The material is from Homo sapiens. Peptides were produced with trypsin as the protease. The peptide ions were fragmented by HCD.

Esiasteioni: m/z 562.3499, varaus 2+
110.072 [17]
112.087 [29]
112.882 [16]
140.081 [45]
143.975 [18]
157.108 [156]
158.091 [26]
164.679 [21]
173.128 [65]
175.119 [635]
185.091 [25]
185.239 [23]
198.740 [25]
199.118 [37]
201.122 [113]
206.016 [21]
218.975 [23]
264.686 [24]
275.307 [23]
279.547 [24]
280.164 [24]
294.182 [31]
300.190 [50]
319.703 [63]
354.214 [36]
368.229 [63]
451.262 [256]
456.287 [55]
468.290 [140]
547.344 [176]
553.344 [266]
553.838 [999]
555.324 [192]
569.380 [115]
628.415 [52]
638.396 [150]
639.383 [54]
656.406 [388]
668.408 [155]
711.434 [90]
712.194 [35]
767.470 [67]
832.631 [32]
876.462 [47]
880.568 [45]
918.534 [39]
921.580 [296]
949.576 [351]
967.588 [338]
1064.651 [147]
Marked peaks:
175.12  y1 +R
468.29  y4 +PPV
555.32  y5 +S
668.41  y6 +I
767.47  y7 +V
880.57  y8 +L
967.59  y9 +S
456.29  b4
569.38  b5 +I
656.41  b6 +S
949.58  b9 +PPV
157.11  y1-H2O
158.09  y1-NH3
354.21  y3-NH3
451.26  y4-NH3
638.40  b6-H2O
639.38  b6-NH3
319.70  b6-H2O²⁺
368.23  b7-H2O²⁺
628.42  a6
921.58  a9
553.34  prec-H2O²⁺
553.84  prec-NH3²⁺
173.13  internal-SL-CO
185.09  internal-SP
201.12  internal-SL
294.18  internal-PPV
300.19  internal-SLV
112.09  immonium R-NH3
Top hit: RSLVISPPVR
Posterior probability: 0.99
Chemical formula: C50H90N16O13
Mass error: -1.8 ppm
Matched intensity: 85%
Protein match: Bridging integrator 2 (BIN2, Q9UBW5)
Residues: 258-267
Protein's organism: Homo sapiens
Precursor neutral mass: 1122.685 Da